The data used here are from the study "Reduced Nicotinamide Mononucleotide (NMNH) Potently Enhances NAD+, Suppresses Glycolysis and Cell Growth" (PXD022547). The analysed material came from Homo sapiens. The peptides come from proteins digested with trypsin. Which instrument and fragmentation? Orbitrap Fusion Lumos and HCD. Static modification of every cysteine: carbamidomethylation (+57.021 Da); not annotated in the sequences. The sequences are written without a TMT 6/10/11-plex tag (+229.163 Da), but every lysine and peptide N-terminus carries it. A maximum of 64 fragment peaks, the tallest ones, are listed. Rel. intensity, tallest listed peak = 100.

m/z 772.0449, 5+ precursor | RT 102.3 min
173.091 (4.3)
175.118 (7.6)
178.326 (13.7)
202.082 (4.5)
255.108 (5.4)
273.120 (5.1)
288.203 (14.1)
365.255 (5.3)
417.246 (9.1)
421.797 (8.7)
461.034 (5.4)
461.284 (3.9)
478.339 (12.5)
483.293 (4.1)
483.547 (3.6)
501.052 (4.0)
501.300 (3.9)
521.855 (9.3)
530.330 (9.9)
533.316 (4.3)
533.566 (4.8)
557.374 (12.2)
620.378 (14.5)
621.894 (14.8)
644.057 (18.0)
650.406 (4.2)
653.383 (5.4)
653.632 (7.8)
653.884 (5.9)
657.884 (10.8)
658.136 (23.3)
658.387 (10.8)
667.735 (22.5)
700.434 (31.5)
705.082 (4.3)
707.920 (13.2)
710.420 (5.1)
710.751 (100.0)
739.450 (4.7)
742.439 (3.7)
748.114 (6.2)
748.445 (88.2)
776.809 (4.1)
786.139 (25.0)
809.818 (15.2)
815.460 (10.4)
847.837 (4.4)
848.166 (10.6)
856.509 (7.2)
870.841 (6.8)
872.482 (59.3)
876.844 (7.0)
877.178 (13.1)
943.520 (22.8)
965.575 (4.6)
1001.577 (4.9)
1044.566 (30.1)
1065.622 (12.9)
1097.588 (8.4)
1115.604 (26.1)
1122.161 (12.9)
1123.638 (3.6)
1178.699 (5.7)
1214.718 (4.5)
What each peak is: 175.118 (y1) | 288.203 (y2) | 417.246 (y3) | 530.330 (y4) | 700.434 (y6) | 815.460 (y7) | 872.482 (y8) | 943.520 (y9) | 1044.566 (y10) | 1115.604 (y11) | 365.255 (b3^2) | 421.797 (b4^2) | 478.339 (b5^2) | 521.855 (b6^2) | 557.374 (b7^2) | 621.894 (b8^2) | 650.406 (b9^2) | 707.920 (b10^2) | 620.378 (b12^3) | 965.575 (b13^2) | 644.057 (b13^3) | 667.735 (b14^3) | 1065.622 (b15^2) | 710.751 (b15^3) | 1122.161 (b16^2) | 748.445 (b16^3) | 1178.699 (b17^2) | 786.139 (b17^3) | 809.818 (b18^3) | 847.837 (b19^3) | 876.844 (b20^3) | 1097.588 (y11-H2O) | 173.091 (internal AT) | 202.082 (internal NS) | 255.108 (internal ANS-H2O) | 273.120 (internal ANS) | 848.166 (b19^3 M+1) | 877.178 (b20^3 M+1)
Best hit: KAAIISAEGDSKAAELIANSLATAGDGLIELR (0.99)
Chemical formula: C160[13C]12H294N41[15N]3O54
Theoretical neutral mass: 3855.1926 Da
Bonds covered: 27 of 31
Protein match: Prohibitin 1 (PHB1, P35232)
Position in protein: 208-239
Residues the ladder does not order: K1-A3, S11-K12, G27-L28